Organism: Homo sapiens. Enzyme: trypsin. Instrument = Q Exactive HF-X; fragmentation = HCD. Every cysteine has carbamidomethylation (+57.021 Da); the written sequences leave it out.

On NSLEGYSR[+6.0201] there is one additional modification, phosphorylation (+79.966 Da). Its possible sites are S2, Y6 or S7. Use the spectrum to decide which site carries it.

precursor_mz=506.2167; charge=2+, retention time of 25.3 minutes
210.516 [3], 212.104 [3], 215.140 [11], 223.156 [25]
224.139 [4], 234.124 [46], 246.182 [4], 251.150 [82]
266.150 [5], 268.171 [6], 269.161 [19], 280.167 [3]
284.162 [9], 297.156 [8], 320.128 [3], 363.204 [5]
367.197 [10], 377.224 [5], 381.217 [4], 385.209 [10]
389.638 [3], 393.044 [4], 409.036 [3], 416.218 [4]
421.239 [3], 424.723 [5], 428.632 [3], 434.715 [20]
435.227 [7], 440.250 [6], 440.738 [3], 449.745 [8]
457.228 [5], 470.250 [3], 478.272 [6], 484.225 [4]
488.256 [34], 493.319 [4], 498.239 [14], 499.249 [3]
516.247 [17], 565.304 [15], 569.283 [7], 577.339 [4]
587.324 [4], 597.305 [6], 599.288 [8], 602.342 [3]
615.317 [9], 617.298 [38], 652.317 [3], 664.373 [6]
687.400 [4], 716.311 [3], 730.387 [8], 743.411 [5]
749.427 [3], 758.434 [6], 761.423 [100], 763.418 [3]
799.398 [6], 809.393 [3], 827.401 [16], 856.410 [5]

The assignment to S2 agrees with y4 at 488.256, y5 at 617.298 and y6 at 730.387, while the assignment to Y6 does not. The modification must be on S2, not on S7, to fit y4 at 488.256, y5 at 617.298 and y6 at 730.387. The site turns out to be S2: NS[+79.9663]LEGYSR[+6.0201].

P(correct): 99%
Marked peaks:
268.17	y2
297.16	b3-98
457.23	p-98^2
470.25	y4-18
488.26	y4
599.29	y5-18
617.30	y5
730.39	y6
799.40	y7-98